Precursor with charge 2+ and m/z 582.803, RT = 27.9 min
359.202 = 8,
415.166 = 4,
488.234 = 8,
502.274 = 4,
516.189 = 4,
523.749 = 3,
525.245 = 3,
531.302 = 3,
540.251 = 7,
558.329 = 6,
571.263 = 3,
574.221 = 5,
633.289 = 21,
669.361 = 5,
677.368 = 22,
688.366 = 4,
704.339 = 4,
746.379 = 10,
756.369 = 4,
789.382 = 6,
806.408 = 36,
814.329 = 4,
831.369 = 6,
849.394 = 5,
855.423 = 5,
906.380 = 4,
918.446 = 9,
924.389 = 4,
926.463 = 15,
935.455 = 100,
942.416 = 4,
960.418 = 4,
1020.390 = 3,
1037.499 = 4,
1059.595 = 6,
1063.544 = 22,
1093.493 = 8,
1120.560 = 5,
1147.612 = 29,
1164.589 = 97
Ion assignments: 488.234: b4 | 677.368: y5 | 789.382: y6-NH3 | 806.408: y6 | 935.455: y7 | 1063.544: y8 | 1164.589: parent
Rank 1: TKEEFQLNR
Match confidence: high, 98%
Also possible: -
PTMs: none
Theoretical neutral mass: 1163.5935 Da
Bonds covered: 4 of 8
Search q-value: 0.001
Protein: Collagen alpha-5(VI) chain (COL6A5, A8TX70)
Position in protein: 676-684
Organism: Homo sapiens
Order not fixed by the main ion series: F5-R9

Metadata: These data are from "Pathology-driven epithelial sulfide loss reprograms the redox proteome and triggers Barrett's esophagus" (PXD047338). Sample organism: Homo sapiens. Conditions of this sample: material: esophageal biopsy. Proteolysis: trypsin. Measured on timsTOF Pro 2.